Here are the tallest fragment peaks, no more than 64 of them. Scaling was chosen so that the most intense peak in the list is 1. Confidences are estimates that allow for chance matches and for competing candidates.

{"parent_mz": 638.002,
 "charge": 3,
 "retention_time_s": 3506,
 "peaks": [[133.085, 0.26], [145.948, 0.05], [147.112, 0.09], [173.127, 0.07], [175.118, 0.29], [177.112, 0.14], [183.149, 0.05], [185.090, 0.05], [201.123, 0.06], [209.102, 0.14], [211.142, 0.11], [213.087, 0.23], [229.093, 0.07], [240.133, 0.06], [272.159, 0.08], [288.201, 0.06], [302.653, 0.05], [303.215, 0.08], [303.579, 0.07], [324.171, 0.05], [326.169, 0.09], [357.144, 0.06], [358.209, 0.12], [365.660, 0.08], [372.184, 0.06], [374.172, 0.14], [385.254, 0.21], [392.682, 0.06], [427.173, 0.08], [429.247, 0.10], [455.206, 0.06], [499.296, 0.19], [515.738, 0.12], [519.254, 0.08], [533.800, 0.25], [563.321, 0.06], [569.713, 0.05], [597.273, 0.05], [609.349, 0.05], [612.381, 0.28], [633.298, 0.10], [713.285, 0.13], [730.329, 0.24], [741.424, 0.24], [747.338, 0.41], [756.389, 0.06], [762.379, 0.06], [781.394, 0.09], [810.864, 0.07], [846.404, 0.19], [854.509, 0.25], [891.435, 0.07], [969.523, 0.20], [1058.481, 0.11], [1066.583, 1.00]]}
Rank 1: KENFNNVPDLELNPIR
Conf.: 99%
Modifications: none | Molecular formula: C84H134N24O27 | Monoisotopic mass: 1910.9850 Da | Intensity explained: 64% | Bonds covered: 13 of 15 | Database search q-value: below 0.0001 | From protein: Calcineurin B homologous protein 3 (TESC, A0AAA9RW98) | Protein positions: 44-59 | Precursor neutral mass: 1910.984 Da | Order not fixed by the main ion series: K1-N3
Peaks accounted for:
mz,ion
175.118,y1
183.149,internal PI-CO
185.090,internal PD-CO
211.142,internal PI
213.087,internal PD
229.093,internal NN
240.133,b2-H2O
288.201,y2
326.169,internal PDL
365.660,b6-NH3^2
372.184,b3
374.172,b6^2
385.254,y3
499.296,y4
519.254,b4
533.800,y9^2
612.381,y5
633.298,b5
741.424,y6
747.338,b6
846.404,b7
854.509,y7
969.523,y8
1058.481,b9
1066.583,y9

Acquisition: This one is from Bos taurus. Sample conditions: strain: German Holstein; material: kidney cortex and medulla; medium: total mixed ration, 15% crude protein. The protein sample was treated with trypsin for digestion. The mass spectrometer was Q Exactive HF.